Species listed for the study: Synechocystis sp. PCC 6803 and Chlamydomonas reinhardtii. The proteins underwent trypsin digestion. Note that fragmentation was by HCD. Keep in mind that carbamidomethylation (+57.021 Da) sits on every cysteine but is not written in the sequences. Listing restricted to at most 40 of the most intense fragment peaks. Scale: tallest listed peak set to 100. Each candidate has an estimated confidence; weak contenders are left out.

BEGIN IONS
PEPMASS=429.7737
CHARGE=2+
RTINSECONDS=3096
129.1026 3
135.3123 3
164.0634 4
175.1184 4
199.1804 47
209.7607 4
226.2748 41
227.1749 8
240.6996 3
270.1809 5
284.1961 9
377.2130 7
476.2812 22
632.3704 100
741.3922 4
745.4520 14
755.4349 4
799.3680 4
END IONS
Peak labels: y(1) 175.1184, y(3) 377.2130, y(4) 476.2812, y(6) 632.3704, y(7) 745.4520, b(2) 227.1749, b(3) 284.1961, a(2) 199.1804, internal LGV 270.1809
Ranked matches:
#1 LLGVVTTR	secure
Modifications: none; Molecular formula: C38H71N11O11; Monoisotopic mass: 857.5335 Da; Intensity explained: 76%; Bonds covered: 6 of 7; From protein: Inosine-5'-monophosphate dehydrogenase (CHLRE_14g614300v5, A8JAP7); Position in protein: 149-156; Precursor neutral mass: 857.533 Da; Order not shown by the fragments: none